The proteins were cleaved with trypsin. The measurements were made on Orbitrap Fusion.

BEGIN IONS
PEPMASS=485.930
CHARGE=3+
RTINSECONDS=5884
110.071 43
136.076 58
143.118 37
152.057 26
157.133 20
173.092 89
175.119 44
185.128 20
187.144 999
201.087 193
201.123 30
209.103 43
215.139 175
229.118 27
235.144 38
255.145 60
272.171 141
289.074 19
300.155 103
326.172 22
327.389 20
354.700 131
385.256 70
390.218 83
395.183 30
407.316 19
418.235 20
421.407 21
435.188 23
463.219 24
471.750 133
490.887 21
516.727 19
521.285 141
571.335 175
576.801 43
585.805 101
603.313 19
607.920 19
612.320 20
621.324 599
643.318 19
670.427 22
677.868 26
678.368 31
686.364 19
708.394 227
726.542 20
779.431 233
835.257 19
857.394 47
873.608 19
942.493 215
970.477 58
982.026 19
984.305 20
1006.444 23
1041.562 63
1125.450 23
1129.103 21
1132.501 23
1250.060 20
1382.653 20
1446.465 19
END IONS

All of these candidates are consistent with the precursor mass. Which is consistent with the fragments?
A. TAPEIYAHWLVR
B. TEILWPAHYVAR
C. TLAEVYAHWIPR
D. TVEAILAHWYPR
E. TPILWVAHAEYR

Answer: C (TLAEVYAHWIPR).

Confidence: near certain
Explained peaks:
  175.119 y_1 +R
  272.171 y_2 +P
  385.256 y_3 +I
  571.335 y_4 +W
  708.394 y_5 +H
  354.700 y_5²⁺
  779.431 y_6 +A
  390.218 y_6²⁺
  942.493 y_7 +Y
  471.750 y_7²⁺
  1041.562 y_8 +V
  521.285 y_8²⁺
  585.805 y_9²⁺ +E
  621.324 y_10²⁺ +A
  677.868 y_11²⁺ +L
  215.139 b_2 +TL
  255.145 y_2-NH3
  576.801 y_9-H2O²⁺
  612.320 y_10-H2O²⁺
  187.144 a_2
  157.133 LA-CO internal
  173.092 AE-CO internal
  185.128 LA internal
  201.087 AE internal
  201.123 EV-CO internal
  209.103 AH internal
  229.118 EV internal
  300.155 AEV internal
  395.183 AHW internal
  463.219 AEVY internal
  110.071 immonium H
  136.076 immonium Y
  678.368 y_11²⁺ M+1